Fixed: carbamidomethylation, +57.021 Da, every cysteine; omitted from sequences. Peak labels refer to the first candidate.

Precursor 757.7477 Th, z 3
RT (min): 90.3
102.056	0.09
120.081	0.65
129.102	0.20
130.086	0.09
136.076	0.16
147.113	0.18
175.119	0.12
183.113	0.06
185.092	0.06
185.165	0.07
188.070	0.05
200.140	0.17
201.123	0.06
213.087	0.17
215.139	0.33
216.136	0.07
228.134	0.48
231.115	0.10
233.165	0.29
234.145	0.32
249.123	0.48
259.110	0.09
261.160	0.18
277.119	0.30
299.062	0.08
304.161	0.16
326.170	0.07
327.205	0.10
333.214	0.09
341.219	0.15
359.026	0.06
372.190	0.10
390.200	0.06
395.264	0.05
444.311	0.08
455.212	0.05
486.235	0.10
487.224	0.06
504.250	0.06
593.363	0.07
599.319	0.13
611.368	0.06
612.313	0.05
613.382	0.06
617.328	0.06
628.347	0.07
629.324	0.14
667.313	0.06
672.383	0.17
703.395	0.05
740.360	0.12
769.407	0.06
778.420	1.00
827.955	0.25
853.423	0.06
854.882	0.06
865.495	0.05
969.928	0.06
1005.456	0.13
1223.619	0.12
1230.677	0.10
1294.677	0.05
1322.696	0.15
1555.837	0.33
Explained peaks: 147.113 -> y1 +K | 234.145 -> y2 +S | 333.214 -> y3 +V | 703.395 -> y7 | 1230.677 -> y11 | 672.383 -> y12++ +I | 1555.837 -> y14 +PD | 778.420 -> y14++ | 827.955 -> y15++ +V | 277.119 -> b2 +EF | 390.200 -> b3 +L | 504.250 -> b4 +N | 617.328 -> b5 +L | 129.102 -> y1-H2O | 130.086 -> y1-NH3 | 216.136 -> y2-H2O | 769.407 -> y14-H2O++ | 259.110 -> b2-H2O | 372.190 -> b3-H2O | 486.235 -> b4-H2O | 487.224 -> b4-NH3 | 599.319 -> b5-H2O | 102.056 -> a1 | 249.123 -> a2 | 185.092 -> internal-PS | 200.140 -> internal-LN-CO | 213.087 -> internal-PD | 228.134 -> internal-LN | 233.165 -> internal-FL-CO | 261.160 -> internal-FL | 326.170 -> internal-PDI | 327.205 -> internal-NLV | 341.219 -> internal-LNL | 455.212 -> internal-PDIE | 120.081 -> imm(F)
Possible peptides:
1. EFLNLVPDIEEIRPSSVVSK | 99%
PTMs: none | Chemical formula: C102H167N25O33 | Calculated mass: 2270.2158 Da | Precursor error: +2.4 ppm | Backbone bonds with an ion: 11 of 19 | Protein: Kinesin-like protein KIF1B (KIF1B, O60333) | Location: 1685-1704 | Observed mass: 2270.221 Da | Residues the ladder does not order: E1-F2, P7-D8, E10-R13, P14-V17

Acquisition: Sample organism: Homo sapiens. Sample details: material: liver tissue; method: LC-MS/MS, Q Exactive HF. Acquired with HCD fragmentation.